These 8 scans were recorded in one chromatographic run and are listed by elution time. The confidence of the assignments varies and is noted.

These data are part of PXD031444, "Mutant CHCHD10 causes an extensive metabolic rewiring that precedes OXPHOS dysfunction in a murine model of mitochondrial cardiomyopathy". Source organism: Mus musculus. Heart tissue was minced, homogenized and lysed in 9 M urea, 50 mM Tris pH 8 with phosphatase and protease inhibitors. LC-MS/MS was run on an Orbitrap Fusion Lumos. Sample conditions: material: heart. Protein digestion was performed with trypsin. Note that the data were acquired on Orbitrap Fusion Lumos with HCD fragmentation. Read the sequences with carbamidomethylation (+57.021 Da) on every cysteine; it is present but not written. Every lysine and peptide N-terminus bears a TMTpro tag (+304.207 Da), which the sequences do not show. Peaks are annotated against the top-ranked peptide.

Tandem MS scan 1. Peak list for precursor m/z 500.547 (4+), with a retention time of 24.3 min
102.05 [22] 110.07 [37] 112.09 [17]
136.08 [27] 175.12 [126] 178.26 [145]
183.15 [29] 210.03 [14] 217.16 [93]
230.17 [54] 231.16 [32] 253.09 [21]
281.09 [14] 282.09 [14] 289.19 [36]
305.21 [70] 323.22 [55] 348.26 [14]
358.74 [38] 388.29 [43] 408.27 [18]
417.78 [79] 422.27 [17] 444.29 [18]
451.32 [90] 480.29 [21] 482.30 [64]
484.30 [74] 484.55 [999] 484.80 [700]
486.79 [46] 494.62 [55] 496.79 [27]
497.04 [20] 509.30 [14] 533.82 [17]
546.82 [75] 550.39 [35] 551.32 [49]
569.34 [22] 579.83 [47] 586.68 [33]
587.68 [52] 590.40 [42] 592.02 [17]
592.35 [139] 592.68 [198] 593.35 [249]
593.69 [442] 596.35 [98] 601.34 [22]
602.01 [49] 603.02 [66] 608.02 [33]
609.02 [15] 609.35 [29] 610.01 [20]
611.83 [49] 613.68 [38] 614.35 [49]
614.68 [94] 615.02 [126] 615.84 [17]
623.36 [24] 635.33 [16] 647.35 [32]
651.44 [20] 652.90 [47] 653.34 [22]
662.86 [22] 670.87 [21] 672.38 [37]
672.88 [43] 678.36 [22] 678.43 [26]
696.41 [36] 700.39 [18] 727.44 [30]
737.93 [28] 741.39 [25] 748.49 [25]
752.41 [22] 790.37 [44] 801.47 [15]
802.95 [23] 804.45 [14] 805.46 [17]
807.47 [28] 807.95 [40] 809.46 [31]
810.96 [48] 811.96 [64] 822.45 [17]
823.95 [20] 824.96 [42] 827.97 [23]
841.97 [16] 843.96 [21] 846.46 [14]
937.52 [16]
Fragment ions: imm(E) at 102.05, imm(R-NH3) at 112.09, y1 at 175.12, b1++ at 231.16, cleaved tag at 305.21, y5++ at 417.78, y6++ at 482.30, p-CH4SO++++ at 484.55, p-CH4SO++++ isotope at 484.80, y7++ at 546.82, y2-NH3 at 590.40, y8++ at 596.35, b11+++ at 609.02, b11+++ isotope at 609.35, b8++ at 611.83, b9++ at 647.35, y9++ at 652.90, b3-NH3 at 678.36, y10++ at 696.41
Putative peptide: RM[Oxidation]SLVEEGAVKR - 90%
Modifications: oxidation on M2 | Order not shown by the fragments: V10-K11

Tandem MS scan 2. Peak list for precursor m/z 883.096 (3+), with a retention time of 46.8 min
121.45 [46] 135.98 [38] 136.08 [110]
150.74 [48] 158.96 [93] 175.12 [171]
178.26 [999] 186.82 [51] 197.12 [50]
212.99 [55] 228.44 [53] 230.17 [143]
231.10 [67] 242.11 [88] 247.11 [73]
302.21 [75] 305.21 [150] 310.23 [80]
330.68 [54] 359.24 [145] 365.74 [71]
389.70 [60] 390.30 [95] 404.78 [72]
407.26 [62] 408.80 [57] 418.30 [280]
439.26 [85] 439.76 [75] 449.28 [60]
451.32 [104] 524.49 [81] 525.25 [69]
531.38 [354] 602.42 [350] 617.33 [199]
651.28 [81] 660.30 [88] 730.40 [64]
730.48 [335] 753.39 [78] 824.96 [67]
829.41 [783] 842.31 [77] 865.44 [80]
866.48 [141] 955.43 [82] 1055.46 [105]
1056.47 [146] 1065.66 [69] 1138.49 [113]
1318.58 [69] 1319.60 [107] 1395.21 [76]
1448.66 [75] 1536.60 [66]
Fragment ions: imm(Y) at 136.08, y1 at 175.12, cleaved tag at 305.21, y3 at 359.24, a1 at 390.30, b1 at 418.30, b2 at 531.38, b3 at 602.42, y5 at 617.33, b4 at 730.48, y7 at 829.41, y9-NH3 at 1055.46
Putative peptide: ILAQM[Oxidation]TGTEYM[Oxidation]QDPDEEALR - 90%
Modifications: oxidation on M5 and oxidation on M11 | Source protein: LIM domain-binding protein 3 (Ldb3, Q9JKS4) | Taxon: Mus musculus | Order not shown by the fragments: M5-D13, P14-D15, A18-L19

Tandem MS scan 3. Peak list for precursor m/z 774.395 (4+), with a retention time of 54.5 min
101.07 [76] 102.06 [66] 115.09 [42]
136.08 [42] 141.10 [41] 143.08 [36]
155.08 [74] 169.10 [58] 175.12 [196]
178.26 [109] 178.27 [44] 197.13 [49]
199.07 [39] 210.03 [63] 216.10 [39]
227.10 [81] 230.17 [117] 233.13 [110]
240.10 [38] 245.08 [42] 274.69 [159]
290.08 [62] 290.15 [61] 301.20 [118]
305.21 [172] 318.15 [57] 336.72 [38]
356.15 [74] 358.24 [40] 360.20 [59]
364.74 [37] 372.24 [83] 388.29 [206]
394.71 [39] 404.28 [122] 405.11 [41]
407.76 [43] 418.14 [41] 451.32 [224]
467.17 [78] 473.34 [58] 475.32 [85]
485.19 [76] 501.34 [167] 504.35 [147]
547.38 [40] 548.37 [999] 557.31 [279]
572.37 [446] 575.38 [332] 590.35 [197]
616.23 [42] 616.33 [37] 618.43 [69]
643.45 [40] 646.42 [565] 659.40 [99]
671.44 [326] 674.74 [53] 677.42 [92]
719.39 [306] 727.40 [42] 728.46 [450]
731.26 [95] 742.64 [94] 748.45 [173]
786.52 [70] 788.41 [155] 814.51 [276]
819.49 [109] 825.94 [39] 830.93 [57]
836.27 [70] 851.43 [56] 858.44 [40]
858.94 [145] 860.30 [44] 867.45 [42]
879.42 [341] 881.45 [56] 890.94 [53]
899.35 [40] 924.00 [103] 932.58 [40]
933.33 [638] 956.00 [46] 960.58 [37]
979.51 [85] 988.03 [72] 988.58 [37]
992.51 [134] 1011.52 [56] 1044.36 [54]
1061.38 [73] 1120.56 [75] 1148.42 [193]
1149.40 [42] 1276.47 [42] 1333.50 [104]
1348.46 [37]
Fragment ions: imm(Q) at 101.07, imm(E) at 102.06, y1 at 175.12, cleaved tag at 305.21, b1 at 404.28, b2 at 475.32, y5 at 557.31, b3 at 590.35, b4 at 719.39, y10++ at 727.40, a5 at 851.43, b5 at 879.42, b6 at 992.51, b7 at 1120.56
Putative peptide: VADECIQIM[Oxidation]GGM[Oxidation]GFMKEPGVER - 65% / VADECIQIMGGM[Oxidation]GFM[Oxidation]KEPGVER - 10% / VADECIQIM[Oxidation]GGMGFM[Oxidation]KEPGVER - 10%
The fragments leave the site open.
Source protein: Very long-chain specific acyl-CoA dehydrogenase, mitochondrial (Acadvl, P50544) | Taxon: Mus musculus

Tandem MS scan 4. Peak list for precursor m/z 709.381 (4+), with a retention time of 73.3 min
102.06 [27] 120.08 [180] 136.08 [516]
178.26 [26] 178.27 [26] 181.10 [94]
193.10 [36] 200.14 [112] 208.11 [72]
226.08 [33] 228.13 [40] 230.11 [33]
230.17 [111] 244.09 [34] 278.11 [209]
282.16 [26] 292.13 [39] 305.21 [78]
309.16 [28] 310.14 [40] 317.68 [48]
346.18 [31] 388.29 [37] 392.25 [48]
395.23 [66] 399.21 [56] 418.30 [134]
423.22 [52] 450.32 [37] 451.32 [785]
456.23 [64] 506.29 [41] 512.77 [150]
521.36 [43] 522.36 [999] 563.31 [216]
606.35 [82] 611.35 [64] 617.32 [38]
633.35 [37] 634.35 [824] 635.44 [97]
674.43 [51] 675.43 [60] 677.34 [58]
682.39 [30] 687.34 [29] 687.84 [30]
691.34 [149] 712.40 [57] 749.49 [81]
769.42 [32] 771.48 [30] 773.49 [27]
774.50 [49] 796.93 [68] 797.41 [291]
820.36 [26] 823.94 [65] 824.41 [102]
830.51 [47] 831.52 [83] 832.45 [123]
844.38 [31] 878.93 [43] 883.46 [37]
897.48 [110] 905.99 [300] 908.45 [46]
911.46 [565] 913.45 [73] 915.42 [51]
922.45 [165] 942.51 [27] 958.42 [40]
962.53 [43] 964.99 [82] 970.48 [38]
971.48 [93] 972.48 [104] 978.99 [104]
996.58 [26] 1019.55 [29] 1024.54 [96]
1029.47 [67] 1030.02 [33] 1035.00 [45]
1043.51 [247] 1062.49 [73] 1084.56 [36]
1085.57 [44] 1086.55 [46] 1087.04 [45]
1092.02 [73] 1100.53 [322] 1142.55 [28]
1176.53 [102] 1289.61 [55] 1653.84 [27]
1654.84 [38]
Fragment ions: imm(E) at 102.06, imm(F) at 120.08, imm(Y) at 136.08, internal-NI-CO at 200.14, internal-EN-H2O at 226.08, internal-NI at 228.13, internal-EN at 244.09, internal-YN at 278.11, internal-GAY at 292.13, cleaved tag at 305.21, b1 at 392.25, y1 at 451.32, b2 at 506.29, y2 at 522.36, b3 at 563.31, a4 at 606.35, b4-NH3 at 617.32, b4 at 634.35, y3 at 635.44, y9++ at 682.39, y4 at 749.49, a5 at 769.42, y11++ at 796.93, b5 at 797.41, y12-NH3++ at 823.94, y12++ at 832.45, b13++ at 878.93, a6 at 883.46, y13-NH3++ at 897.48, y13++ at 905.99, b6 at 911.46, b14-H2O++ at 913.45, b14++ at 922.45, y14++ at 962.53, b15-NH3++ at 970.48, b15++ at 978.99, y15++ at 1019.55, b7 at 1024.54, b16-NH3++ at 1035.00, b16++ at 1043.51, b17-NH3++ at 1092.02, b17++ at 1100.53
Putative peptide: SNGAYNIFANDRESIENLAK - 99%
Modifications: only the fixed ones | Source protein: Nidogen-1 (Nid1, P10493) | Taxon: Mus musculus | Order not shown by the fragments: N10-D11, R12-E13
Further peaks fit a co-eluting peptide: ENEFFIVTQTCK, charge 3, m/z 708.71; its peaks: y2 at 611.35, b3 at 677.34, y3 at 712.40, b4 at 824.41, b5 at 971.48, b6 at 1084.56

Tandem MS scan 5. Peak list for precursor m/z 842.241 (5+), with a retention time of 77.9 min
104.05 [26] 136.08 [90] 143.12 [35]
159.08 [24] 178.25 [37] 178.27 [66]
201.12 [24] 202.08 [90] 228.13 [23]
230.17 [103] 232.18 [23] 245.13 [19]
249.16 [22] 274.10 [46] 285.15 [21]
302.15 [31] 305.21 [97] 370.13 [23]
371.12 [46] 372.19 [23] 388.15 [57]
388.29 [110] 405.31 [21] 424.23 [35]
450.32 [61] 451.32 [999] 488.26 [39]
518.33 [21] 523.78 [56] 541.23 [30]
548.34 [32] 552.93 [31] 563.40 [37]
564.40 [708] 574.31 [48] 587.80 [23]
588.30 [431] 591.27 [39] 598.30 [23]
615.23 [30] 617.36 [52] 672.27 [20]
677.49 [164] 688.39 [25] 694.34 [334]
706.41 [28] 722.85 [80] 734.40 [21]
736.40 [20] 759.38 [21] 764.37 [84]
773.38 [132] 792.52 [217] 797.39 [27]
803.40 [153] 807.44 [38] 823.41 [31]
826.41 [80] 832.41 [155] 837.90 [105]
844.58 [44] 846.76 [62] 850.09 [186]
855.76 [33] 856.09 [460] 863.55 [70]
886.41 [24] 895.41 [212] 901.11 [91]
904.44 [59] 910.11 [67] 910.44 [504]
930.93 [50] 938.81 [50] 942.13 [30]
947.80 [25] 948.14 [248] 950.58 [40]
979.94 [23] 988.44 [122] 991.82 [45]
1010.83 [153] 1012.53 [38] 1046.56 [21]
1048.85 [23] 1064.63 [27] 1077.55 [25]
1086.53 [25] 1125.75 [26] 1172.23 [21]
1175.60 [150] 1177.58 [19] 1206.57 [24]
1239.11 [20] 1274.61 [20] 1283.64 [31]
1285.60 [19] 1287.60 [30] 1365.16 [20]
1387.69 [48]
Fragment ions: imm(M) at 104.05, imm(Y) at 136.08, internal-GT at 159.08, internal-NS at 202.08, internal-LN at 228.13, internal-LM at 245.13, internal-DGT at 274.10, internal-GLN at 285.15, internal-LMG at 302.15, cleaved tag at 305.21, internal-GLNS at 372.19, internal-NSAD at 388.15, b4++ at 424.23, y1 at 451.32, b5++ at 488.26, b6++ at 523.78, internal-DK at 548.34, y2 at 564.40, b7++ at 588.30, internal-PDGTED at 615.23, y3 at 677.49, b9++ at 694.34, internal-ADKS at 706.41, b10++ at 722.85, internal-DADK at 734.40, b11-H2O++ at 764.37, b11++ at 773.38, y4 at 792.52, b16+++ at 803.40, b17+++ at 832.41, b12++ at 837.90, b18+++ at 856.09, y5 at 863.55, b13-H2O++ at 886.41, b13++ at 895.41, b19+++ at 910.44, b14++ at 930.93, b20+++ at 948.14, y6 at 950.58, b15-NH3++ at 979.94, b15++ at 988.44, b21+++ at 991.82, b22+++ at 1010.83, b6 at 1046.56, y7 at 1064.63, b24+++ at 1086.53, b7 at 1175.60, b17-H2O++ at 1239.11, b18++ at 1283.64, b19++ at 1365.16, b9 at 1387.69
Putative peptide: QREEQAEPDGTEDADKSAYLMGLNSADLLK - 99%
Modifications: only the fixed ones | Source protein: Myosin-6 (Myh6, Q02566) | Taxon: Mus musculus | Order not shown by the fragments: Q1-E4, P8-D9

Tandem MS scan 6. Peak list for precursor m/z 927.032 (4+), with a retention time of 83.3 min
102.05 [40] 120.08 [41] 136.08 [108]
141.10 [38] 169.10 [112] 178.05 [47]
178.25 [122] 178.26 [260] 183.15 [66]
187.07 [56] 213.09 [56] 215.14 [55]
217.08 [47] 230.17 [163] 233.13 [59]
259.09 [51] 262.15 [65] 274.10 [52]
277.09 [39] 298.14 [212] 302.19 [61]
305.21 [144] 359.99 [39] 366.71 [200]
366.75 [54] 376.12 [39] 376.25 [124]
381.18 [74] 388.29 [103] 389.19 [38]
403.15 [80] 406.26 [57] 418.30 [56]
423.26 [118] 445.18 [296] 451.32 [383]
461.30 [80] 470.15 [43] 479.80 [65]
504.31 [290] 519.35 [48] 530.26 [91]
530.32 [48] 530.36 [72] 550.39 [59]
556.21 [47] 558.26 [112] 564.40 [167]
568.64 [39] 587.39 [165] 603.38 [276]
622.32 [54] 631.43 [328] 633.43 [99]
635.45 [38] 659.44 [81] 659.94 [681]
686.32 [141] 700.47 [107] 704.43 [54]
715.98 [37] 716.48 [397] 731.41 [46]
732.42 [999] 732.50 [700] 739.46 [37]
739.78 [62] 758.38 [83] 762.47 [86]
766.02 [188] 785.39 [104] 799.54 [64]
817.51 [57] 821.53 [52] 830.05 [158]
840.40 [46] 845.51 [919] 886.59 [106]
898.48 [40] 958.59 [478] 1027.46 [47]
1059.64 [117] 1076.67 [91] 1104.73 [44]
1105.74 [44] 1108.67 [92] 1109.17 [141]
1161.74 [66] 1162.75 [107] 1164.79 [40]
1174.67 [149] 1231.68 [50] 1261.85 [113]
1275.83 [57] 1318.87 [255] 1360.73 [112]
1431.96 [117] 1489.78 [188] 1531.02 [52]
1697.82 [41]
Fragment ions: imm(E) at 102.05, internal-PA-CO at 141.10, internal-PA at 169.10, internal-GE at 187.07, internal-IT at 215.14, internal-TD at 217.08, internal-EE at 259.09, internal-TDG at 274.10, internal-EM[Oxidation] at 277.09, internal-EPA at 298.14, cleaved tag at 305.21, y4++ at 366.75, b1 at 376.25, internal-M[Oxidation]IQ at 389.19, internal-TDGE at 403.15, internal-PAEM[Oxidation] at 445.18, y1 at 451.32, b2 at 504.31, internal-PK at 530.36, internal-PAEM[Oxidation]I at 558.26, y2 at 564.40, internal-GPK at 587.39, b3 at 603.38, y6++ at 631.43, y3 at 635.45, y7++ at 659.94, internal-PAEM[Oxidation]IQ at 686.32, internal-LGPK at 700.47, a4 at 704.43, y8++ at 716.48, b4 at 732.42, y4 at 732.50, y15+++ at 739.46, y9++ at 766.02, a5 at 817.51, y10-NH3++ at 821.53, y10++ at 830.05, b5 at 845.51, y11++ at 886.59, b6 at 958.59, b7 at 1059.64, y15-CH4SO++ at 1076.67, y15++ at 1108.67, y15++ isotope at 1109.17, y5 at 1164.79, b8 at 1174.67, b9 at 1231.68, y6 at 1261.85, y7 at 1318.87, b10 at 1360.73, y8 at 1431.96, b11 at 1489.78, y9 at 1531.02
Putative peptide: AQVEIITDGEEPAEM[Oxidation]IQVLGPKPALK - 99%
Modifications: oxidation on M15 | Source protein: Macrophage-capping protein (Capg, P24452) | Taxon: Mus musculus | Order not shown by the fragments: P12-M15

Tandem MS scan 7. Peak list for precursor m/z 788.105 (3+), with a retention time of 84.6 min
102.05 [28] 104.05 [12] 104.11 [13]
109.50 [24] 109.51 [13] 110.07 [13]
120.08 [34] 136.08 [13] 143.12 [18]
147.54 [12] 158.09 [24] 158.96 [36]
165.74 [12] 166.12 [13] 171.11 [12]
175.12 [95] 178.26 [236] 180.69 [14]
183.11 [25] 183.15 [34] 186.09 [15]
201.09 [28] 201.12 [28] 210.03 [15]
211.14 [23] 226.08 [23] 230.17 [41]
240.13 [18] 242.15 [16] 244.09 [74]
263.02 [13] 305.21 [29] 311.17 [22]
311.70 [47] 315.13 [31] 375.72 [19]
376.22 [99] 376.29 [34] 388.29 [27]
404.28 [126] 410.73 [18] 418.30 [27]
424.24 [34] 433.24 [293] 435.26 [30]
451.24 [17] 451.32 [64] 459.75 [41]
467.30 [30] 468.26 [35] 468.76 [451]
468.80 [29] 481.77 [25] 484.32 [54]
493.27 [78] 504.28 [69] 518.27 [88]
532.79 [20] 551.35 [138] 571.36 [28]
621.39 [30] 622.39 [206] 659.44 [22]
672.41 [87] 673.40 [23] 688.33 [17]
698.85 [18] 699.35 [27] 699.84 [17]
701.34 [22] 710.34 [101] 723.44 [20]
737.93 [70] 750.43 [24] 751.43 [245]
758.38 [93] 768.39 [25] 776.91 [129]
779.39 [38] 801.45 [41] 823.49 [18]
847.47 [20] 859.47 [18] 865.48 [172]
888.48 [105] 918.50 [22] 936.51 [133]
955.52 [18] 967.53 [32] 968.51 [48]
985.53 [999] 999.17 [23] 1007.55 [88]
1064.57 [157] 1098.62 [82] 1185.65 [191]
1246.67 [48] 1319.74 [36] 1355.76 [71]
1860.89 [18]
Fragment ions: imm(E) at 102.05, imm(F) at 120.08, internal-GL-CO at 143.12, y1-NH3 at 158.09, internal-GL at 171.11, y1 at 175.12, internal-LS-H2O at 183.11, internal-LP-CO at 183.15, internal-NA at 186.09, internal-AE at 201.09, internal-LS at 201.12, internal-LP at 211.14, internal-EN-H2O at 226.08, internal-AGL at 242.15, internal-EN at 244.09, cleaved tag at 305.21, internal-AEN at 315.13, a1 at 376.29, b1 at 404.28, y4-NH3 at 467.30, y4 at 484.32, y9++ at 493.27, b2 at 551.35, y5 at 571.36, b3 at 622.39, y6 at 672.41, a4 at 723.44, b4 at 751.43, y7 at 801.45, b5 at 865.48, y8 at 888.48, b6-H2O at 918.50, b6 at 936.51, y9-H2O at 967.53, y9-NH3 at 968.51, y9 at 985.53, b7 at 1007.55, b8 at 1064.57, y10 at 1098.62, y11 at 1185.65, b10-H2O at 1246.67, y13 at 1355.76
Putative peptide: VFAENAAGLSLPSETSPLVR - 99%
Modifications: only the fixed ones | Source protein: Titin (Ttn, A2ASS6) | Taxon: Mus musculus | Order not shown by the fragments: P17-V19

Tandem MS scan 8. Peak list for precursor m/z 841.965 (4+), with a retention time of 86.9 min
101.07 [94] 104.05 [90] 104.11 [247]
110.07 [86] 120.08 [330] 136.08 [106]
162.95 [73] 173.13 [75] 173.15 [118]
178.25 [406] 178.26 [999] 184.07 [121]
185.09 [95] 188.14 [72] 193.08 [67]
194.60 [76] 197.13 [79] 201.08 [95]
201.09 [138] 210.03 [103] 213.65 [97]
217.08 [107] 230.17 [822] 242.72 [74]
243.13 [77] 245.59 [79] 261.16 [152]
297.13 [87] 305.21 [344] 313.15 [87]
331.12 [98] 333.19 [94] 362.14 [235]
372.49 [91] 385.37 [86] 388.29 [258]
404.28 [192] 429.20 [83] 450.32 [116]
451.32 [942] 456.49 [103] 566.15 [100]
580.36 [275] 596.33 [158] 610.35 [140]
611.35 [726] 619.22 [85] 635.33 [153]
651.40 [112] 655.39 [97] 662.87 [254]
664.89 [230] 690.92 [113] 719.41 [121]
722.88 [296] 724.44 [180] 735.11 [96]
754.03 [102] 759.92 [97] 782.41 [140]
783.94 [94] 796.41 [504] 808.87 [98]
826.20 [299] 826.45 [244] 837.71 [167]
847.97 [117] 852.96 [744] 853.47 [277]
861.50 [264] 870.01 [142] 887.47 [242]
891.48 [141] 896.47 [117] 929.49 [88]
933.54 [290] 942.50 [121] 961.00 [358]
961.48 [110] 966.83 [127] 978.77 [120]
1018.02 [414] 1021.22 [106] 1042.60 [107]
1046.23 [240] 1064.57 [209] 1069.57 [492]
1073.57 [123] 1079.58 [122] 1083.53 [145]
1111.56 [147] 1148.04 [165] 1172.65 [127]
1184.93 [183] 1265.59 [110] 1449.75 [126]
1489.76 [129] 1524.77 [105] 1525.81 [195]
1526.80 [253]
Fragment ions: imm(Q) at 101.07, imm(F) at 120.08, cleaved tag at 305.21, y1 at 451.32, y2 at 580.36, b3 at 635.33, b6++ at 662.87, y8++ at 664.89, b7++ at 719.41, p-NH3++++ at 837.71, b9++ at 847.97, b17+++ at 891.48
Putative peptide: SNEKQELQELNDRFANFIEK - 90%
Modifications: only the fixed ones | Source protein: Peripherin (Prph, P15331) | Taxon: Mus musculus | Order not shown by the fragments: S1-E3, K4-E6, Q8-E9, L10-D12, R13-F17